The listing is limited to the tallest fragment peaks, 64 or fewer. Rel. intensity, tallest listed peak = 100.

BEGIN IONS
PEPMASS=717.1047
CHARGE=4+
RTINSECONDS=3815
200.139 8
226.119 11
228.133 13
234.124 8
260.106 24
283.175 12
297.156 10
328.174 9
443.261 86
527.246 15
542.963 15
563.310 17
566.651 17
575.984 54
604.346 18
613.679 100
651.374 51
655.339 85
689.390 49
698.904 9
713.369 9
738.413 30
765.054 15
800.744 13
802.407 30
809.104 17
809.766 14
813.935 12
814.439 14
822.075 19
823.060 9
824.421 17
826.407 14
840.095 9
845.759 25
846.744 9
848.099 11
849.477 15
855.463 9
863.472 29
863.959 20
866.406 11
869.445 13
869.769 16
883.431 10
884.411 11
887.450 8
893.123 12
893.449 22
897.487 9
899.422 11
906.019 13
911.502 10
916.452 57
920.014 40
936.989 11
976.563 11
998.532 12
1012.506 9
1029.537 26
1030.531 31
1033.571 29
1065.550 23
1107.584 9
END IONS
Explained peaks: y22³⁺ (845.76), b3 (260.11), y18²⁺ (1065.55), y21³⁺ (822.08), y19³⁺ (765.05), y23³⁺ (869.45), y24³⁺ (893.12), y16²⁺ (936.99), b24³⁺ (883.43), y15-CH4SO²⁺ (855.46), y15²⁺ (887.45), y2-H2O (200.14)
Possible sequences: {"GMAAAGNYAWVNRSSM[Oxidation]TFLTRQAFAK": "high, 90%"}
Mods: oxidation on M16; Formula: C126H193N37O36S2; Monoisotopic mass: 2864.3850 Da; Precursor error: +1.6 ppm; Explained intensity: 13%; Cleavages seen: 9 of 25; Protein match: RNA-splicing ligase RtcB homolog (Rtcb, Q99LF4); Position in protein: 309-334; Protein's organism: Mus musculus; Observed mass: 2864.390 Da

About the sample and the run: Sample from Mus musculus. Protein digestion was performed with trypsin. Acquisition details: instrument Q Exactive HF-X, fragmentation HCD.